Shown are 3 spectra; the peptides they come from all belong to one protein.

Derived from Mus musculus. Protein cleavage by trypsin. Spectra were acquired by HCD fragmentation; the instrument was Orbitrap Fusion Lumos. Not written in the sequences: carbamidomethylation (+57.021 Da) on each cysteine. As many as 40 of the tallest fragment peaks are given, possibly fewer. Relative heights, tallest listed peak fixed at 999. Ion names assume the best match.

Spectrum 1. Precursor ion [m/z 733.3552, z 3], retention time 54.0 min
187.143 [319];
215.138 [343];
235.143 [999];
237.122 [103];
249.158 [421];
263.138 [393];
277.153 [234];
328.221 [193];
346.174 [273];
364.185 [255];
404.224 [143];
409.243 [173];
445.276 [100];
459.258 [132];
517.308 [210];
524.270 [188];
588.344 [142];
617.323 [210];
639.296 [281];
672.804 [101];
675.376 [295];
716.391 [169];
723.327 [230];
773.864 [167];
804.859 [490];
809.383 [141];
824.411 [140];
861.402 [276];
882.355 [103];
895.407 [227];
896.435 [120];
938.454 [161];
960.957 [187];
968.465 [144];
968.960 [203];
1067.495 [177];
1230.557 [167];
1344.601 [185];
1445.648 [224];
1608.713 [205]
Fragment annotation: 187.14 int TL-CO | 215.14 int TL | 235.14 a2 | 249.16 int IY-CO | 263.14 b2 | 277.15 int IY | 328.22 int TLI | 346.17 b3-H2O | 364.19 b3 | 409.24 y3 | 459.26 b4-H2O | 524.27 y4 | 639.30 y5 | 672.80 y11++ | 723.33 y12++ | 804.86 y13++ | 824.41 y7 | 861.40 y14++ | 895.41 b15++ | 938.45 y8 | 968.47 y16++ | 968.96 y16++ iso1 | 1067.50 y9 | 1230.56 y10 | 1344.60 y11 | 1445.65 y12 | 1608.71 y13
Call: YVTLIYTNYENGKN[Deamidated]DYVK (confident, 98%)

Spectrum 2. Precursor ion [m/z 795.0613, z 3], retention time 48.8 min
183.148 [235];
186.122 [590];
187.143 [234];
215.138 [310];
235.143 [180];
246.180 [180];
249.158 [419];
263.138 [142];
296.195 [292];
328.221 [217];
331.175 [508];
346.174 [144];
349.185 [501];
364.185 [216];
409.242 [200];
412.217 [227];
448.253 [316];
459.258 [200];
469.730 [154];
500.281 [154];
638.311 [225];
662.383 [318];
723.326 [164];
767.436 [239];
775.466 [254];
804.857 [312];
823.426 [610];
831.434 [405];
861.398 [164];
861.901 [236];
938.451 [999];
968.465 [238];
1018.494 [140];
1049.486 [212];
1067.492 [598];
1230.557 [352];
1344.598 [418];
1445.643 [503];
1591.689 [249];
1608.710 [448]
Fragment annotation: 186.12 b2 | 187.14 int TL-CO | 215.14 int TL | 235.14 int YV-CO | 246.18 y2 | 263.14 int YV | 328.22 int TLI | 331.18 b3-H2O | 346.17 int YVT-H2O | 349.19 b3 | 364.19 int YVT | 409.24 y3 | 412.22 y7++ | 448.25 b4 | 469.73 y8++ | 638.31 y5 | 662.38 b6 | 723.33 y12++ | 775.47 b7 | 804.86 y13++ | 823.43 y7 | 861.40 y14++ | 861.90 y14++ iso1 | 938.45 y8 | 968.47 y16++ | 1049.49 y9-H2O | 1067.49 y9 | 1230.56 y10 | 1344.60 y11 | 1445.64 y12 | 1591.69 y13-NH3 | 1608.71 y13
Call: GKYVTLIYTNYEN[Deamidated]GKNDYVK (confident, 99%)

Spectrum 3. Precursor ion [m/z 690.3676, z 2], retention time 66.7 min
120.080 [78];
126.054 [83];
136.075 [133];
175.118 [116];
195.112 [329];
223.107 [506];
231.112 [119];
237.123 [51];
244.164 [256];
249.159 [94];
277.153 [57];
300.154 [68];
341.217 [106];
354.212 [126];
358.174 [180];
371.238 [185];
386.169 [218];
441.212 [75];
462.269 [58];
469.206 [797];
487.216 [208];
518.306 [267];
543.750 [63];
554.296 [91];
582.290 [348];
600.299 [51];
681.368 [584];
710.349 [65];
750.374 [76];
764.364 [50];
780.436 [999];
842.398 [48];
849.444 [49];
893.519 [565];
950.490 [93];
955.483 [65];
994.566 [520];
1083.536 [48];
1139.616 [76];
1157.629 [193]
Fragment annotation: 120.08 F immonium | 126.05 b1 | 136.08 Y immonium | 175.12 y1 | 195.11 a2 | 223.11 b2 | 354.21 y3-NH3 | 358.17 a3 | 371.24 y3 | 386.17 b3 | 469.21 b4-H2O | 487.22 b4 | 518.31 y4 | 582.29 b5-H2O | 600.30 b5 | 681.37 y5 | 780.44 y6 | 893.52 y7 | 994.57 y8 | 1139.62 y9-H2O | 1157.63 y9
Call: [Formyl]-PPYTIVYFPVR (fairly confident, 85%)

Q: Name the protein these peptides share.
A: Glutathione S-transferase P 1 (Gstp1, P19157).

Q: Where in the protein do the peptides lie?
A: PPYTIVYFPVR (2-12), GKYVTLIYTNYENGKNDYVK (102-121), YVTLIYTNYENGKNDYVK (104-121).

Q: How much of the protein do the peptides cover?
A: 31 of 210 residues, which is 15%.